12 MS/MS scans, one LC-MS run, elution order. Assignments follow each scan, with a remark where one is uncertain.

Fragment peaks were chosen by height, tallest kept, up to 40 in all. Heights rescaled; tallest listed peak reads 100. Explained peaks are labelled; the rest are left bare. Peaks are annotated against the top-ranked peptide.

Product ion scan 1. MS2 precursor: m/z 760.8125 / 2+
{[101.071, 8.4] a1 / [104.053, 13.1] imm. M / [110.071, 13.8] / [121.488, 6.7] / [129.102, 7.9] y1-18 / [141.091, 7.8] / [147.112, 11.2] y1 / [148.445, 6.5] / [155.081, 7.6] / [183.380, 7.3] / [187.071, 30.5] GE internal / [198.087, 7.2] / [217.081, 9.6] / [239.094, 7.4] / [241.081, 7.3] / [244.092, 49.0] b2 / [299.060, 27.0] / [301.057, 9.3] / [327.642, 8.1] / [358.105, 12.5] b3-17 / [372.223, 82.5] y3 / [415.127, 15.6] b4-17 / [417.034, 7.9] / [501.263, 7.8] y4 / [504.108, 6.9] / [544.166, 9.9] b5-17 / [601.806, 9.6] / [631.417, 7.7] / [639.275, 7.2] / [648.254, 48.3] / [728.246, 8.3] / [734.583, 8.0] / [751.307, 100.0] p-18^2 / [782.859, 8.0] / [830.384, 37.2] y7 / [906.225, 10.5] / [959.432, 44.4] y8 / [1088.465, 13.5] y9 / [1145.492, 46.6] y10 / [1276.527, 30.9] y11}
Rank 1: QDMGEEAEEEPQK selected as M+1
Est. probability: 90%
PTMs: none
Calculated monoisotopic mass: 1518.6144 Da
Bonds covered: 8 of 12
Species: Homo sapiens

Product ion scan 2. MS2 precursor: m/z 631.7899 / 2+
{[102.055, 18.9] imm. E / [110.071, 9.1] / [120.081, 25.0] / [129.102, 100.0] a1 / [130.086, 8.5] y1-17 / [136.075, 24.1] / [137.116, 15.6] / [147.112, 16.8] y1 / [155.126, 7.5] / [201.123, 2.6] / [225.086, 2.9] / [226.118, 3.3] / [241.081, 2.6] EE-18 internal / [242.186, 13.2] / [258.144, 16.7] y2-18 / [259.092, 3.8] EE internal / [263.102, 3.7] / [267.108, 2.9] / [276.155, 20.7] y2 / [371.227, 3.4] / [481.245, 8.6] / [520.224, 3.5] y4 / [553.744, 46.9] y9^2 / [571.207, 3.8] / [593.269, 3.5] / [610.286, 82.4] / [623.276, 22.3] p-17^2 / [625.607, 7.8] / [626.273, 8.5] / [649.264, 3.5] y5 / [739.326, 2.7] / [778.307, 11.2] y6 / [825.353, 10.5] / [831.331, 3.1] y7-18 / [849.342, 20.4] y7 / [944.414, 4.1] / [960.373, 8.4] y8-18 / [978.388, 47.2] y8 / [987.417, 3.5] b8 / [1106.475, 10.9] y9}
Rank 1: [+43.0058]-IKEAEEEDEK
Est. probability: 99%
PTMs: carbamylation on the N-terminus
Calculated monoisotopic mass: 1261.5674 Da
Mass error: -1.7 ppm
Bonds covered: 8 of 9
Species: Homo sapiens

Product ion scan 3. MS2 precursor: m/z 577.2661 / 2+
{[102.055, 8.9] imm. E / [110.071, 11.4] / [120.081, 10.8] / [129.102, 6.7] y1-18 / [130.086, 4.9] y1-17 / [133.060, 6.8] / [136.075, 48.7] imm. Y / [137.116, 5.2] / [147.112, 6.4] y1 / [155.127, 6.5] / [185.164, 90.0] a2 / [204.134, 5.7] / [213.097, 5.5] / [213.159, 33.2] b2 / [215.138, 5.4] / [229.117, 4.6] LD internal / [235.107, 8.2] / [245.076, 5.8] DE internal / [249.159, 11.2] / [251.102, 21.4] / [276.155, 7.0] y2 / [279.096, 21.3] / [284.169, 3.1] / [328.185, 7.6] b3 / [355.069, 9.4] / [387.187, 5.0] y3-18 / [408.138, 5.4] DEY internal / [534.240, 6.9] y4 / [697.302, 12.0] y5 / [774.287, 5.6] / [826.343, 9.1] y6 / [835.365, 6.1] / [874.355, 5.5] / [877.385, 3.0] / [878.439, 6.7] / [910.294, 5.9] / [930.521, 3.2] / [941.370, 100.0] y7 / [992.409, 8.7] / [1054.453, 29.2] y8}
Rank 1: VLDEYEEEK
Est. probability: 99%
PTMs: none
Calculated monoisotopic mass: 1152.5186 Da
Mass error: -0.9 ppm
Bonds covered: 7 of 8
Species: Homo sapiens

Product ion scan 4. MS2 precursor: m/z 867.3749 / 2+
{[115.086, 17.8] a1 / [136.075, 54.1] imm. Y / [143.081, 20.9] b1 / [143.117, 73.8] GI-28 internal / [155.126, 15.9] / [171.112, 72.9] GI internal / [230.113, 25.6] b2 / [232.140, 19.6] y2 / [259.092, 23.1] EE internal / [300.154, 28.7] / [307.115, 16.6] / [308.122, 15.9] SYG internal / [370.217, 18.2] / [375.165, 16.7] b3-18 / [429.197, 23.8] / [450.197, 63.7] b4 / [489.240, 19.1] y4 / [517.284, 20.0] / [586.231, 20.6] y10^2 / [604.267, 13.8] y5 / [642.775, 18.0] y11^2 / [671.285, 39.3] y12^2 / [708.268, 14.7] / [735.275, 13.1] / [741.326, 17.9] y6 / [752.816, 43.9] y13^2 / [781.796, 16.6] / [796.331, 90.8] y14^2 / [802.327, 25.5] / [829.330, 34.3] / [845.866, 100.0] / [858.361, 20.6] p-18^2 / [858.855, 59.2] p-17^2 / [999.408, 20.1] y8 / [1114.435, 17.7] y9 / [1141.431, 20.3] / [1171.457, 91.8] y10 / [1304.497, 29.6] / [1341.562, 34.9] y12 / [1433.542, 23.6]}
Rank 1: [+43.0058]-VSYGIGDEEHDQEGR
Est. probability: 99%
PTMs: carbamylation on the N-terminus
Calculated monoisotopic mass: 1732.7289 Da
Mass error: +3.7 ppm
Bonds covered: 11 of 14
Species: Homo sapiens

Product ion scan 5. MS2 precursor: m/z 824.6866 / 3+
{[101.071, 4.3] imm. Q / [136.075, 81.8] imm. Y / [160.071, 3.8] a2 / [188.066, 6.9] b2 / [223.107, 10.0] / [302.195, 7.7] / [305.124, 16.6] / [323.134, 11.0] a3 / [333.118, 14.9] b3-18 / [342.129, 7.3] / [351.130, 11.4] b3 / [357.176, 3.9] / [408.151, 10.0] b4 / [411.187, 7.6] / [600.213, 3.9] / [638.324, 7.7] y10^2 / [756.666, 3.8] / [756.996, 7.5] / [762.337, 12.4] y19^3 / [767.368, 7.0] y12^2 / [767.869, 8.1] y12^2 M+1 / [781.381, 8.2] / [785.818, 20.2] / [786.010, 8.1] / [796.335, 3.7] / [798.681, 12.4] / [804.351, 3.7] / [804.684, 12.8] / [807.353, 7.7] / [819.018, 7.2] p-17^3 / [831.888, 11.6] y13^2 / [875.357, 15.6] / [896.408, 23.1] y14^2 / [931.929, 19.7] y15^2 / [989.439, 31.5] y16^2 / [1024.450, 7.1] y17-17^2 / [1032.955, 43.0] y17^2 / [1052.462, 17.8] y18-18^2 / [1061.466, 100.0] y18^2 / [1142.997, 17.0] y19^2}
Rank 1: [+43.0058]-GSYGSDAEEEEYRQQLSEHSK
Est. probability: 90%
PTMs: carbamylation on the N-terminus
Calculated monoisotopic mass: 2471.0473 Da
Mass error: -3.8 ppm
Bonds covered: 9 of 20
Species: Homo sapiens

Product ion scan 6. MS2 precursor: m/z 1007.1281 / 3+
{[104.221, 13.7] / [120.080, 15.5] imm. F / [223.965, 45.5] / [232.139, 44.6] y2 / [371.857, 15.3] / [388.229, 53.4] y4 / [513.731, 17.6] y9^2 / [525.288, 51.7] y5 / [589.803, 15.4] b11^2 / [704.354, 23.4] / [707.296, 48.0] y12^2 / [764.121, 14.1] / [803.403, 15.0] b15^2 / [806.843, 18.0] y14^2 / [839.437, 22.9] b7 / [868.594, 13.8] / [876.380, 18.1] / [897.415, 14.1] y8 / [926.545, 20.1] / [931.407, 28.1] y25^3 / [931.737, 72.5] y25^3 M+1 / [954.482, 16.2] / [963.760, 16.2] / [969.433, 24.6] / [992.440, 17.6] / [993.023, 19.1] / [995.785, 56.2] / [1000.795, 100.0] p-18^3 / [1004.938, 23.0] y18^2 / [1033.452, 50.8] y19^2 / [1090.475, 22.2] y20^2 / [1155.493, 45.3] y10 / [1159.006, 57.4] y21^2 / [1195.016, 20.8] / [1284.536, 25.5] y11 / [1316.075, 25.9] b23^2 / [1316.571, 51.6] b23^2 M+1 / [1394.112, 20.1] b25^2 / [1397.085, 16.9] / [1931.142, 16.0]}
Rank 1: LLFQEAHNGPAVEAQEEEEEQDHGVGR selected as M+1
Est. probability: 60%
Not ruled out: LLFQEAHN[+0.9840]GPAVEAQEEEEEQDHGVGR 25%; something unlisted 15%
Species: Homo sapiens

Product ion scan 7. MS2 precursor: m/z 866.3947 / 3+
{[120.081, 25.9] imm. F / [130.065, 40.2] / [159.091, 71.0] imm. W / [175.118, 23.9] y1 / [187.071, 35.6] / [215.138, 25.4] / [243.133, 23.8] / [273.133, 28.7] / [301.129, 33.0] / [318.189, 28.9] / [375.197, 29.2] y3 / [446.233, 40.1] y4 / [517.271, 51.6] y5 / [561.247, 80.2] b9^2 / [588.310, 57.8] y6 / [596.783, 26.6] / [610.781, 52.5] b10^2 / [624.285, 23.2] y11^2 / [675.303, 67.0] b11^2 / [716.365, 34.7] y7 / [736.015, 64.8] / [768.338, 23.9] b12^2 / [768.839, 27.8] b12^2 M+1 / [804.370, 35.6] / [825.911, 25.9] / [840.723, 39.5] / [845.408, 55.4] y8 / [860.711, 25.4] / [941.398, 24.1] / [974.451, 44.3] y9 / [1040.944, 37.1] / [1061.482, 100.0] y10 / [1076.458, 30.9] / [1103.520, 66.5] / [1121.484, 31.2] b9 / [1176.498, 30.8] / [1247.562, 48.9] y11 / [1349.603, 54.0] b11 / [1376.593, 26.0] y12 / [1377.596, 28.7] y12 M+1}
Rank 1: VFHHNAWDNVEWSEEQAAAAER selected as M+1
Est. probability: 90%
PTMs: none
Calculated monoisotopic mass: 2595.1527 Da
Bonds covered: 12 of 21

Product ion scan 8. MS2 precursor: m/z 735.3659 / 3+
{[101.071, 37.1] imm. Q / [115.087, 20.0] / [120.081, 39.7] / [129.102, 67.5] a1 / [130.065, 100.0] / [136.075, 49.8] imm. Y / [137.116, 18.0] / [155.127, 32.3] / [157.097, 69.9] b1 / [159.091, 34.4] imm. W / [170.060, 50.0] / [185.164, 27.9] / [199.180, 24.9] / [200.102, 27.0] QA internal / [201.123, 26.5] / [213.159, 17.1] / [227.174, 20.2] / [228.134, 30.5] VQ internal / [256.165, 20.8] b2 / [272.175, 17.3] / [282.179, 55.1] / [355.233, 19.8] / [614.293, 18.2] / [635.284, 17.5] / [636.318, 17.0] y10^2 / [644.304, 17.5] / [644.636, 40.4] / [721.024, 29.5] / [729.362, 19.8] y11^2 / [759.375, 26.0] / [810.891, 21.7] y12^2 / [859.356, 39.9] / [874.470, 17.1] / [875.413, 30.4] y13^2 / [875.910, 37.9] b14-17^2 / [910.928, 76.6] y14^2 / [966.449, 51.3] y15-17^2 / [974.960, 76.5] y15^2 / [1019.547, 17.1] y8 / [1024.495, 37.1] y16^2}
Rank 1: [+43.0058]-LVQAEYWHDPIKEDVYR
Est. probability: 99%
PTMs: carbamylation on the N-terminus
Calculated monoisotopic mass: 2203.0698 Da
Mass error: +2.7 ppm
Bonds covered: 8 of 16
Species: Homo sapiens

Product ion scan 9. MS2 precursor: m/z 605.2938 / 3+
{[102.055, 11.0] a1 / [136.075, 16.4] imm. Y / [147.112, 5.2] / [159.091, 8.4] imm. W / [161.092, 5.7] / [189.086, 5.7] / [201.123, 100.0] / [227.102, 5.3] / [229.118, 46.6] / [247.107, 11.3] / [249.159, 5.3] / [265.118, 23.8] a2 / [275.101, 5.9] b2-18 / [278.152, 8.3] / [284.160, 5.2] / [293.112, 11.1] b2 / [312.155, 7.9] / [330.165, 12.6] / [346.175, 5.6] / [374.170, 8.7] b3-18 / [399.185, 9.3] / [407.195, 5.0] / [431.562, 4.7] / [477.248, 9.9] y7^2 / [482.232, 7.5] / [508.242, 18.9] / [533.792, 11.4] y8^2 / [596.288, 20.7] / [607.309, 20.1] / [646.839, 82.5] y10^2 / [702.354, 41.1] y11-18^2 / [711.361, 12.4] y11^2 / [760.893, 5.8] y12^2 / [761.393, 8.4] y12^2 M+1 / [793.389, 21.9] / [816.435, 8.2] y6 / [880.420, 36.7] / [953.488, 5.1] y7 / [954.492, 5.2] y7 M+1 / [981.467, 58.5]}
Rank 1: EYVEPELHINDLWR selected as M+1
Est. probability: 85%
Not ruled out: something unlisted 15%
PTMs: none
Calculated monoisotopic mass: 1811.8842 Da
Bonds covered: 6 of 13
Species: Homo sapiens

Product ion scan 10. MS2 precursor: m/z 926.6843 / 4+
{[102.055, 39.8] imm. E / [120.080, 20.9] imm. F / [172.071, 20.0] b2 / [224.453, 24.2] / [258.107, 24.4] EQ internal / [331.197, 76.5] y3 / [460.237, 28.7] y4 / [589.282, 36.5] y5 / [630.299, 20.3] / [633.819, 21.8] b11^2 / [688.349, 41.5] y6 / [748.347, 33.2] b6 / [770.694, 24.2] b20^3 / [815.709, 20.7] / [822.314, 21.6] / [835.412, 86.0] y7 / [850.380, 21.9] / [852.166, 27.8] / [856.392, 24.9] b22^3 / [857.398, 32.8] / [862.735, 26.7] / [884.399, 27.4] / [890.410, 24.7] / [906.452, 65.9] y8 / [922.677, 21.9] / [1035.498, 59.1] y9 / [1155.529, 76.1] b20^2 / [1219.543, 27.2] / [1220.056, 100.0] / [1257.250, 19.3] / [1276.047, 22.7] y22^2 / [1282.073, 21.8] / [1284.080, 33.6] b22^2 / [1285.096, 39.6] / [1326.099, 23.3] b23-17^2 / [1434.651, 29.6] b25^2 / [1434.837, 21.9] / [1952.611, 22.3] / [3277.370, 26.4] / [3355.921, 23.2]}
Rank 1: NGSFWRPPPLNPYLHGMSEEQETEAFVEEPSK selected as M+1
Est. probability: 90%
PTMs: none
Calculated monoisotopic mass: 3701.7097 Da
Bonds covered: 13 of 31
Species: Homo sapiens

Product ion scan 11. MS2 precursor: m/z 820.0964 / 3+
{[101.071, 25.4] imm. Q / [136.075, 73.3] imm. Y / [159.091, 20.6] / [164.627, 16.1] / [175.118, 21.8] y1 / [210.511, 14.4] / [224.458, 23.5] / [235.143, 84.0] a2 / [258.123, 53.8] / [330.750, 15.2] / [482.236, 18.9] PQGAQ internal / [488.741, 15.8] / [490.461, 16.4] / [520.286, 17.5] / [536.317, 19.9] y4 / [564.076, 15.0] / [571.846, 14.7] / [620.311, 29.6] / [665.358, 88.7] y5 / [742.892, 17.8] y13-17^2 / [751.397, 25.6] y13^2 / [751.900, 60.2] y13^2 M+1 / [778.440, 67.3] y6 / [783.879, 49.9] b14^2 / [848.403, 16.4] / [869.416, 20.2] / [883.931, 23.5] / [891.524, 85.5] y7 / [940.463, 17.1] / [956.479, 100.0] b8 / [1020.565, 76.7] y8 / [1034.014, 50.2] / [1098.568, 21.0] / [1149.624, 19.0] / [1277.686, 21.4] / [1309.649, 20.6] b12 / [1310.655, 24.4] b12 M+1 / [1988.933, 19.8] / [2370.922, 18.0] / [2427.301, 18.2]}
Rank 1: VYSLQHLDPQGAQELLEFTIR selected as M+1
Est. probability: 80%
Not ruled out: VYSLQHLDPQGAQ[+0.9840]ELLEFTIR 10%
The 1 Da shift has two readings: isotope or deamidation.
Species: Homo sapiens

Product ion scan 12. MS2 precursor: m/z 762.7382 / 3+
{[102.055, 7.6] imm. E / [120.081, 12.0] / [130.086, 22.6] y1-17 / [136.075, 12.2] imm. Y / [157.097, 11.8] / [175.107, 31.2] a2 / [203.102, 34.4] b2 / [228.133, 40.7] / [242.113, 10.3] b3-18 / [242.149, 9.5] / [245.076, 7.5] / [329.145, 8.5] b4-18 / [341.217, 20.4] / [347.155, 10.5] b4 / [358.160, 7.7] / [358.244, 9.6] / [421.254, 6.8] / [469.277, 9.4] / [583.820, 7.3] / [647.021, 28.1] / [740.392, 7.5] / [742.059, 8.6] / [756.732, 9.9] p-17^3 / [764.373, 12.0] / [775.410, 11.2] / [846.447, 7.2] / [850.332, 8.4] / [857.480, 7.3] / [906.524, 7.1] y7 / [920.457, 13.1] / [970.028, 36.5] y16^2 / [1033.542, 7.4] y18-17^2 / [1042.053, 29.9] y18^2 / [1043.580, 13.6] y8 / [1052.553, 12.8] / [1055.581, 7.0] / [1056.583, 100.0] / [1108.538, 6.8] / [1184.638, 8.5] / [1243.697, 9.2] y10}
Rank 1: TTGSPENEILTVHYLLEQIK selected as M+1
Est. probability: 90%
PTMs: none
Calculated monoisotopic mass: 2284.1951 Da
Bonds covered: 5 of 19
Species: Homo sapiens

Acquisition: The sample material stems from Homo sapiens. SILAC-labelled rho0 and 143B.TK- cells mixed; proteome analysed unfractionated or pH-fractionated; peptides fractionated and TiO2-enriched for phosphopeptides; ubiquitin remnant enrichment; shotgun LC-MS/MS on Q Exactive. Recorded for this sample: material: cells; strain: 143B.TK- and its rho0 derivative (mixed); method: SILAC labelling, Q Exactive; silac mix: rho0 cells versus parental 143B.TK- cells; fraction: pH 4. Digestion of the proteins employed trypsin. Spectra were acquired by HCD fragmentation.